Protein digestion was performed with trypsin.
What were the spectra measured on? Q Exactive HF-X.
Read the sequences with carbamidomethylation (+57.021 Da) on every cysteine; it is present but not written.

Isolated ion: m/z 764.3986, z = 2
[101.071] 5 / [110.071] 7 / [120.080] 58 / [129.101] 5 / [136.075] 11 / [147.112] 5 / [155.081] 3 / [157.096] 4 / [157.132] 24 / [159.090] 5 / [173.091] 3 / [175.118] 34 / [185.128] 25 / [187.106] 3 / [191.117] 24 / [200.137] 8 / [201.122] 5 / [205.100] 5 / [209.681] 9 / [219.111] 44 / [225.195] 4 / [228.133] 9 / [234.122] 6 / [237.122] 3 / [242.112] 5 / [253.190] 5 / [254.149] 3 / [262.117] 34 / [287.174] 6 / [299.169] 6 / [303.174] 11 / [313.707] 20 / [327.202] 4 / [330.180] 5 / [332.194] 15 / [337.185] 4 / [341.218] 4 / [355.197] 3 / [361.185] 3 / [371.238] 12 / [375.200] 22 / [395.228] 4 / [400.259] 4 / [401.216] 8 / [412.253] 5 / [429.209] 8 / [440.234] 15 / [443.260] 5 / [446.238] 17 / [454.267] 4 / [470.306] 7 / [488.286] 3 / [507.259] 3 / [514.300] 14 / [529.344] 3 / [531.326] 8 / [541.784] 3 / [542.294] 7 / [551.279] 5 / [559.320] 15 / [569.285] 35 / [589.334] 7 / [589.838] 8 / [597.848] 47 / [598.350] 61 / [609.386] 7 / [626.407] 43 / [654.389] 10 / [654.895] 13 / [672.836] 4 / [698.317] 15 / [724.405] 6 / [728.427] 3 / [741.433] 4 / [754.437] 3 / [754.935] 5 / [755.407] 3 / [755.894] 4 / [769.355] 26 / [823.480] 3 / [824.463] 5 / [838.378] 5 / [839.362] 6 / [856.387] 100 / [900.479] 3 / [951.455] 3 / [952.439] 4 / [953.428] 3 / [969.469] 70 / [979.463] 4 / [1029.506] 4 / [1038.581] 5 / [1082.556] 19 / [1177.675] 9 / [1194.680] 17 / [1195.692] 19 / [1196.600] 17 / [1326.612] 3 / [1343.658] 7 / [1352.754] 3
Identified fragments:
immonium Q: 101.071
immonium H: 110.071
immonium F: 120.080
a2: 157.132
y1: 175.118
b2: 185.128
internal NL-CO: 200.137
internal LS: 201.122
internal NL: 228.133
internal FN-CO: 234.122
internal FN: 262.117
y2: 303.174
b3: 332.194
internal NLL: 341.218
internal LFN: 375.200
b4-NH3: 429.209
y3: 440.234
b4: 446.238
internal LFNL: 488.286
a5: 531.326
y9^2: 541.784
b5-NH3: 542.294
b5: 559.320
y4: 569.285
b6-H2O: 654.389
y5: 698.317
b7-H2O: 741.433
y6: 769.355
y7-H2O: 838.378
y7-NH3: 839.362
y7: 856.387
y8-H2O: 951.455
y8-NH3: 952.439
y8: 969.469
y9: 1082.556
y10: 1196.600
y11: 1343.658
Ranked matches:
1. ALFNLLSAEEHQR	0.99
Formula: C67H106N20O21
Calculated monoisotopic mass: 1526.7841 Da
Precursor mass error: -1.0 ppm
Cleavages seen: 11 of 12
Measured neutral mass: 1526.783 Da